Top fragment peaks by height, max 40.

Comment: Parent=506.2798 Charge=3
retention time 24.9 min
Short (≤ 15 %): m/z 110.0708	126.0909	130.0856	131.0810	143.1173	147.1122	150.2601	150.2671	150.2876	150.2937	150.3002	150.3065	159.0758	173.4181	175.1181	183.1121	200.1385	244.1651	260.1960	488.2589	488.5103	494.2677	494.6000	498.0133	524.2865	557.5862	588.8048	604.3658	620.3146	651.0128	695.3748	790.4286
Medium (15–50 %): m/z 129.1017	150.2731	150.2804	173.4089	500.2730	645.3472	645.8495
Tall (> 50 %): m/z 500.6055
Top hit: QVLEKEGESKELK (99%)
Explained intensity: 53%
Observed mass: 1515.818 Da
Ion assignments:
m/z 500.6055: precursor-NH3^3
m/z 500.2730: precursor-H2O^3
m/z 129.1017: y1-H2O
m/z 645.8495: y11^2 isotope
m/z 645.3472: y11^2
m/z 147.1122: y1
m/z 200.1385: a2
m/z 260.1960: y2
m/z 130.0856: y1-NH3
m/z 588.8048: y10^2
m/z 620.3146: b11-H2O^2
m/z 790.4286: y7
m/z 524.2865: y9^2
m/z 604.3658: y5

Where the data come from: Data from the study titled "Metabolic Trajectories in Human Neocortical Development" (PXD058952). Sample species: Homo sapiens. The sample was digested using trypsin. Measured on Orbitrap Fusion (HCD).